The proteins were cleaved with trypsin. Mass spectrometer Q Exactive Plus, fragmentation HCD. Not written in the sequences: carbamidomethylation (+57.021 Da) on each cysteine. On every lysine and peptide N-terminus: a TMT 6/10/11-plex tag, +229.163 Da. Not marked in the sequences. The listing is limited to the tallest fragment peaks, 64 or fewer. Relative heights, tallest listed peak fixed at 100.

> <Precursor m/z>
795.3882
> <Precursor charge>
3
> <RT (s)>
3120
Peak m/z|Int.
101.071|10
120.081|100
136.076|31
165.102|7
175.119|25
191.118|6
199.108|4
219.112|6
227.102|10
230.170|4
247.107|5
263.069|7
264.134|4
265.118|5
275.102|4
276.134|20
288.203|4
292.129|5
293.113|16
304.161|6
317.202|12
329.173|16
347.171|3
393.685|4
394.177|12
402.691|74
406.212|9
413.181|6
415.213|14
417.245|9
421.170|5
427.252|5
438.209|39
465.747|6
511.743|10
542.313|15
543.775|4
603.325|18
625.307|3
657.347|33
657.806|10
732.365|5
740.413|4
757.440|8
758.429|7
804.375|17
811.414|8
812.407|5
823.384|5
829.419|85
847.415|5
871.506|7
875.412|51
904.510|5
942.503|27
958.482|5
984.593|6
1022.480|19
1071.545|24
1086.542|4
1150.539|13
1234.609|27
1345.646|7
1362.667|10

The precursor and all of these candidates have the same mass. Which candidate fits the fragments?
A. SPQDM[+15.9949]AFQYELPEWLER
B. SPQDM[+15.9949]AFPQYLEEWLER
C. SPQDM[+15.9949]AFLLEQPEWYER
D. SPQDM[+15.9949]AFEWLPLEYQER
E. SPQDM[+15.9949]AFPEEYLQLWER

Choose A, SPQDM[+15.9949]AFQYELPEWLER. Matched b and y ions by option: 17 for A, 12 for B, 10 for C, 9 for D and 10 for E.

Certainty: high
Peaks accounted for: Imm-F (120.081); y6 (829.419); b6 (875.412); Imm-Y (136.076); y7 (942.503); y9 (1234.609); y1 (175.119); y8 (1071.545); internal FQ (276.134); b7 (1022.480); y4 (603.325); b5 (804.375); internal YE (293.113); b3 (542.313); y6++ (415.213); b8 (1150.539); b1 (317.202); y10 (1362.667); Imm-Q (101.071); internal PE (227.102); y6-H2O++ (406.212); y3 (417.245); y6-H2O (811.414); internal DM[+15.9949] (263.069); y10-NH3 (1345.646); y2 (304.161); internal AF-CO (191.118); internal PEW (413.181); internal AF (219.112); internal QYE (421.170); y5 (732.365); b7-CH4SO (958.482); a6 (847.415); internal QY (292.129); internal YE-CO (265.118); internal PE-CO (199.108); internal YE-H2O (275.102); intact tag (230.170); b8-CH4SO (1086.542); internal QY-CO (264.134); internal AFQ (347.171)